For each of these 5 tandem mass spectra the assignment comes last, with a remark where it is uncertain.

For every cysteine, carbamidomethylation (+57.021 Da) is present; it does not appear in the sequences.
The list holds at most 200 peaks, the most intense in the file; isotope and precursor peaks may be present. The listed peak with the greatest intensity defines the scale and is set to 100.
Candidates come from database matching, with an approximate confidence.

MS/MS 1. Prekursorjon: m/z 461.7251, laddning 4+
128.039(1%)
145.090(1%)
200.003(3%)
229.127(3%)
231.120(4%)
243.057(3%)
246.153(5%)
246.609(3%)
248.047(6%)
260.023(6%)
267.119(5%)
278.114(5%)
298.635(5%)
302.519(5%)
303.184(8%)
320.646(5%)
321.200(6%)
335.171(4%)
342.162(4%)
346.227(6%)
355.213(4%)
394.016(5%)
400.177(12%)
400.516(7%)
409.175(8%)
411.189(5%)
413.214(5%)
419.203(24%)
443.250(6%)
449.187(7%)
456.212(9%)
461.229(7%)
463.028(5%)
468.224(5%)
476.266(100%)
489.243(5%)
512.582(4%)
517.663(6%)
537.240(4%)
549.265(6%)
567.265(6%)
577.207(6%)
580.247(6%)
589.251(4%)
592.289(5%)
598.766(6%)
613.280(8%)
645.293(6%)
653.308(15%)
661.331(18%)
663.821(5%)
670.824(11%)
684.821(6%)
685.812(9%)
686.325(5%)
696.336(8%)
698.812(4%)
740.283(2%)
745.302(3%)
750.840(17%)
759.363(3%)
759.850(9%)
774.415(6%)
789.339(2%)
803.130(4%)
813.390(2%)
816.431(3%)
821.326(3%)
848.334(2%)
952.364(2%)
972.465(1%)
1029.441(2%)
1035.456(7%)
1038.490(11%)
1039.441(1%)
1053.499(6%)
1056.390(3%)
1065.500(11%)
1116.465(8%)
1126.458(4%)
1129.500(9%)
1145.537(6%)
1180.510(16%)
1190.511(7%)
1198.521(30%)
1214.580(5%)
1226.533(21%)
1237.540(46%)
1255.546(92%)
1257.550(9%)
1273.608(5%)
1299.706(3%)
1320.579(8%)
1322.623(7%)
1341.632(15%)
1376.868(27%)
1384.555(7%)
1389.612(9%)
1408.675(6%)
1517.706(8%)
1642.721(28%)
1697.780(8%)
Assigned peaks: 246.15 [y2]; 476.27 [y4]; 592.29 [y11^2]; 419.20 [b3]; 661.33 [b5]; 774.42 [b6]; 1198.52 [b10]; 1255.55 [b11]; 684.82 [b12^2]; 229.13 [y2-NH3]; 1408.68 [y13-NH3]; 1065.50 [b9-H2O]; 1180.51 [b10-H2O]; 1237.54 [b11-H2O]
First choice: RFDEILEASDGIMVAR with a sodium ion in place of a proton (+21.982 Da) (unlocalised)
Est. probability: 40%
Other contenders: something else (confidence 60%)

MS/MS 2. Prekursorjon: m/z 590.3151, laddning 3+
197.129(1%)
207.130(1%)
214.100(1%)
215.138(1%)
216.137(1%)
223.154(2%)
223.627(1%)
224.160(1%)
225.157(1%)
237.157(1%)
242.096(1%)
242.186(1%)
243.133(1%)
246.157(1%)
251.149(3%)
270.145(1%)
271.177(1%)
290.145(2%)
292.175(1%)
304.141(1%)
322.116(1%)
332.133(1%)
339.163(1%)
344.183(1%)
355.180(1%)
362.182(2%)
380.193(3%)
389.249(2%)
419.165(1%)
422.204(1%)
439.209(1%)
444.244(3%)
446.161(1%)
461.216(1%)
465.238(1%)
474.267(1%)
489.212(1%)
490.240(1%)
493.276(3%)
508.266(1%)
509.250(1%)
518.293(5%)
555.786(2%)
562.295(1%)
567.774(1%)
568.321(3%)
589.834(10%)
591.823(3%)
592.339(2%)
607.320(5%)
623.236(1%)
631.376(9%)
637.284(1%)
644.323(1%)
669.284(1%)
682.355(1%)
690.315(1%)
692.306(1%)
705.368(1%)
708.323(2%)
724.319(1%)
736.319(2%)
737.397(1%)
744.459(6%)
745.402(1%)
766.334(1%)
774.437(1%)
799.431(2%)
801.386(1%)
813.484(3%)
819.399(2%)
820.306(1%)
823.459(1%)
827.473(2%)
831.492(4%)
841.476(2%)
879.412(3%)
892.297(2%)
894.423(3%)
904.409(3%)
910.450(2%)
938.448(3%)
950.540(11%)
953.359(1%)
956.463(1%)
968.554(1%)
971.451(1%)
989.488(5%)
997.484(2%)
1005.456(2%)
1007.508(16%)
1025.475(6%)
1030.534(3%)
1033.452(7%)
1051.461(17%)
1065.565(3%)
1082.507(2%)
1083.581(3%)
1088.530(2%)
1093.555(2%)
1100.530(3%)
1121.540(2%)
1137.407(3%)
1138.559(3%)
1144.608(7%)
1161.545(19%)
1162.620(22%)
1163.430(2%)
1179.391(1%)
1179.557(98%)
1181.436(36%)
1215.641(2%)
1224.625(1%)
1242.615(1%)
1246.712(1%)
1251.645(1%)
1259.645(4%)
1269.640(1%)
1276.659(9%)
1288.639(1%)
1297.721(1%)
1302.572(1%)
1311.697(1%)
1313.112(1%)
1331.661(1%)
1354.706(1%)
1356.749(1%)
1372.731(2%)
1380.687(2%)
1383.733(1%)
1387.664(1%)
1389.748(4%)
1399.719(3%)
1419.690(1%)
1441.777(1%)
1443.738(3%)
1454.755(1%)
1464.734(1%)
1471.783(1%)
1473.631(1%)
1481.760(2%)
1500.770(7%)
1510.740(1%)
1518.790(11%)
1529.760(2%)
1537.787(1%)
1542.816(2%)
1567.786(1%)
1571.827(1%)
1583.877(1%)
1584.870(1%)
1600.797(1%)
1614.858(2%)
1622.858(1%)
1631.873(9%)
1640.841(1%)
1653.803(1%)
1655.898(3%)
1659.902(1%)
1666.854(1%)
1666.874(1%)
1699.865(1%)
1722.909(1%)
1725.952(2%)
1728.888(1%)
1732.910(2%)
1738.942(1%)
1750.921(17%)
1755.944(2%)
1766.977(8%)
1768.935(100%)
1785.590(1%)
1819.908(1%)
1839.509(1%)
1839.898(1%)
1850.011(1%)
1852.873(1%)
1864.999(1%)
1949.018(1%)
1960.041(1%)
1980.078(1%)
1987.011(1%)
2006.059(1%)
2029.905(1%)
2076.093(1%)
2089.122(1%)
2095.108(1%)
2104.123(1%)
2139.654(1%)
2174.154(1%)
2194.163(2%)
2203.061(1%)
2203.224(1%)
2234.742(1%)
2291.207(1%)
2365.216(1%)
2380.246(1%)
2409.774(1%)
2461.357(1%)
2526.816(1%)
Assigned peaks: -
First choice: unassigned

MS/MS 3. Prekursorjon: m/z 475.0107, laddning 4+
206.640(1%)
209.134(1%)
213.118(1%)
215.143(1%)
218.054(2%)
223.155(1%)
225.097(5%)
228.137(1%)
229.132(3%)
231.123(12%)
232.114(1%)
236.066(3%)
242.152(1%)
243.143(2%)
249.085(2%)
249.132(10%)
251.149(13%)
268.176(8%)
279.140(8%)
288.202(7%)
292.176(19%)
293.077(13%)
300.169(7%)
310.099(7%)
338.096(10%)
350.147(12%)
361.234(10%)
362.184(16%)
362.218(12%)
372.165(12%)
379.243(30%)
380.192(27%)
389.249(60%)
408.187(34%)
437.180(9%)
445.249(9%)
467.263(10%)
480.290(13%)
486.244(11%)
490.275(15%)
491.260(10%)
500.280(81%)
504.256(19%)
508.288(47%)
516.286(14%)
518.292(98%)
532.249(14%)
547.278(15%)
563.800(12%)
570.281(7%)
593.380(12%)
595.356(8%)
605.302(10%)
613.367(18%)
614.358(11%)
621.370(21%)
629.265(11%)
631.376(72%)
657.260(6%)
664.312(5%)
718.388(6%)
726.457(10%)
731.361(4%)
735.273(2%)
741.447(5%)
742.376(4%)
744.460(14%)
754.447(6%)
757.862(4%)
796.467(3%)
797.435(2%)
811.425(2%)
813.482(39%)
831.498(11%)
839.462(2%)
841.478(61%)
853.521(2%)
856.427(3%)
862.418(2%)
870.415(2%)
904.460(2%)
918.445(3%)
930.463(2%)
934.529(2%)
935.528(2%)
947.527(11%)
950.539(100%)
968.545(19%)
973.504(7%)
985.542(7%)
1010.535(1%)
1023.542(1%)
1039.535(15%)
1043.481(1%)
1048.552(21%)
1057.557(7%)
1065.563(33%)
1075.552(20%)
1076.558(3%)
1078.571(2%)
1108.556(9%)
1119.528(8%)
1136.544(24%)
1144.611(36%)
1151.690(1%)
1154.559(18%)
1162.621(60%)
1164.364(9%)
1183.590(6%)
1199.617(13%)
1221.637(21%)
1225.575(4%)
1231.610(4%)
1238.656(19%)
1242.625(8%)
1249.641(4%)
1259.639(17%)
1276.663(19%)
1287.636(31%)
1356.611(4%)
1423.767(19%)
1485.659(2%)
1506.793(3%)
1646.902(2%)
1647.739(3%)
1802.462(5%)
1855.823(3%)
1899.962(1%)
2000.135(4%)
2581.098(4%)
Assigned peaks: 288.20 [y2]; 389.25 [y3]; 518.29 [y4]; 631.38 [y5]; 744.46 [y6]; 813.48 [y7]; 950.54 [y8]; 1065.56 [y9]; 1162.62 [y10]; 1276.66 [y11]; 379.24 [b3]; 508.29 [b4]; 621.37 [b5]; 362.18 [b9^3]; 500.28 [y4-H2O]; 613.37 [y5-H2O]; 726.46 [y6-H2O]; 467.26 [y8-NH3^2]; 1144.61 [y10-H2O]; 1259.64 [y11-NH3]; 249.13 [b2-NH3]; 361.23 [b3-H2O]; 362.22 [b3-NH3]; 490.28 [b4-H2O]; 491.26 [b4-NH3]; 718.39 [b6-NH3]; 930.46 [b8-NH3]; 1136.54 [b10-NH3]; 1249.64 [b11-NH3]; 480.29 [a4]; 593.38 [a5]; 223.16 [int HL-CO]; 251.15 [int HL]; 350.15 [int PDH]; 380.19 [int HLE]; 532.25 [int PDHS[-18.0106]I]
First choice: KHLEINPDHS[-18.0106]IIETLR
Est. probability: 80%
Other contenders: KHLEINPD[-18.0106]HSIIETLR (confidence 10%)
Same sequence; the site is what is uncertain.

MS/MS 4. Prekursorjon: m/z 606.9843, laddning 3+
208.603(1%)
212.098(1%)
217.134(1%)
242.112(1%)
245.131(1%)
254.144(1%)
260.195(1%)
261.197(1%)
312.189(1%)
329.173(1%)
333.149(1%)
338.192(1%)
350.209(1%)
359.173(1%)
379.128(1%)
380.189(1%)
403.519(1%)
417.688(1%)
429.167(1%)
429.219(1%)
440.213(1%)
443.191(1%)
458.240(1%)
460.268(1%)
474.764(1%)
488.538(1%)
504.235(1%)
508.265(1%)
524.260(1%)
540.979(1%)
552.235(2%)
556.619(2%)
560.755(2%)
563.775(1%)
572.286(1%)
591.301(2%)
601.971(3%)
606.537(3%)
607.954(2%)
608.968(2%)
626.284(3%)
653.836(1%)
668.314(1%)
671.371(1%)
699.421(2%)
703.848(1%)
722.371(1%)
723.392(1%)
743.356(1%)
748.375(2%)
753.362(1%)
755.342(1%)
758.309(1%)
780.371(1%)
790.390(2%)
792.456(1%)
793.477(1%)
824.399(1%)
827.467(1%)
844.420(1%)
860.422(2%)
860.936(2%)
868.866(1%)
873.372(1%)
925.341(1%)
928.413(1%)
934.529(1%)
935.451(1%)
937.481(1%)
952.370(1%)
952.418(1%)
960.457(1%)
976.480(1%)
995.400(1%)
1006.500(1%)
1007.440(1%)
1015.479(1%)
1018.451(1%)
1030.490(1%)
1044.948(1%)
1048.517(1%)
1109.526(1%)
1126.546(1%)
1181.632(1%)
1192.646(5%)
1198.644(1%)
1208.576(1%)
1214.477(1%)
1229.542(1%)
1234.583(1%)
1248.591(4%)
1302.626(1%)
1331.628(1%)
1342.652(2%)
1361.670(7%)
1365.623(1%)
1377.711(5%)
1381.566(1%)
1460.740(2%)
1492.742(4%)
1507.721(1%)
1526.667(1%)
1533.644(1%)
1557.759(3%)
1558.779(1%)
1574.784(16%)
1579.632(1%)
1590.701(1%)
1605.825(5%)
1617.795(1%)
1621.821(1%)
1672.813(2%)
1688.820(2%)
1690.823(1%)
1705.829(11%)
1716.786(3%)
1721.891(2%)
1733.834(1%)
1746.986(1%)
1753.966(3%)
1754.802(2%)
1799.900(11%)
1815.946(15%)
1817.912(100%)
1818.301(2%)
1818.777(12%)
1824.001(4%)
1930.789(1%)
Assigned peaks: 260.20 [y2]; 699.42 [y6]; 350.21 [y6^2]; 1248.59 [y11]; 1361.67 [y12]; 1460.74 [y13]; 1574.78 [y14]; 1705.83 [y15]; 245.13 [b2]; 359.17 [b3]; 458.24 [b4]; 780.37 [b14^2]; 1672.81 [b15]; 722.37 [y13-NH3^2]; 1557.76 [y14-NH3]; 1688.82 [y15-NH3]; 844.42 [y15-H2O^2]; 217.13 [a2]
First choice: IMNVIGEPIDERGPIK + a potassium ion in place of a proton (+37.956 Da) (site open)
Est. probability: 40%
Other contenders: something else (confidence 60%)

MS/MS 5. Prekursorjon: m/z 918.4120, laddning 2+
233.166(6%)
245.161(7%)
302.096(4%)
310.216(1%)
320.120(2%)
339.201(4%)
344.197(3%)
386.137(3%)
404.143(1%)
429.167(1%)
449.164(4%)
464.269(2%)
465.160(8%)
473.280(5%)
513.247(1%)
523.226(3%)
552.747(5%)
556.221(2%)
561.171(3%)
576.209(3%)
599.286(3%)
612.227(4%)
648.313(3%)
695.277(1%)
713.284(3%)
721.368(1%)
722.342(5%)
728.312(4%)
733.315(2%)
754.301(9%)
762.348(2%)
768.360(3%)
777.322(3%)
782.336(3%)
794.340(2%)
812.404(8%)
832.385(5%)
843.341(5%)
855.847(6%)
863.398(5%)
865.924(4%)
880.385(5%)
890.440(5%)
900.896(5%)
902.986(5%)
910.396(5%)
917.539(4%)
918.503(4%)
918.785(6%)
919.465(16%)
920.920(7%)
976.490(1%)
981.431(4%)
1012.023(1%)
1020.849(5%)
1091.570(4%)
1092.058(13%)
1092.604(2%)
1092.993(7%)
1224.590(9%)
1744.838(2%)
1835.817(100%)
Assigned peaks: 762.35 [y6]; 863.40 [y7]; 976.49 [y8]; 1224.59 [y10]; 832.39 [y13^2]; 302.10 [b3]; 465.16 [b4]; 612.23 [b5]; 713.28 [b6]; 695.28 [b6-H2O]; 1835.82 [prec]
First choice: GDEYFTFITDCKDPK
Est. probability: 85%
Other contenders: something else (confidence 15%)
PTMs: only the fixed ones; Molecular formula: C82H118N18O28S; Bonds covered: 8 of 14; Residues whose order the peaks leave open: G1-D2, D10-K15

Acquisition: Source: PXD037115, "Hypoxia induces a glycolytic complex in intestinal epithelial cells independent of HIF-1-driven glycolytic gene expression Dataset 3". Derived from Homo sapiens. The study asks how hypoxia promotes glycolysis beyond HIF-1-driven transcription of glycolytic enzymes. Rate-limiting glycolytic enzymes were immunoprecipitated from Caco-2 intestinal epithelial cells kept in normoxia or hypoxia (1% O2), and their interactomes were analysed by mass spectrometry. Cleaved with trypsin. Analysis was carried out on Q Exactive. The software merged each recognised isotope cluster into one peak at charge 1.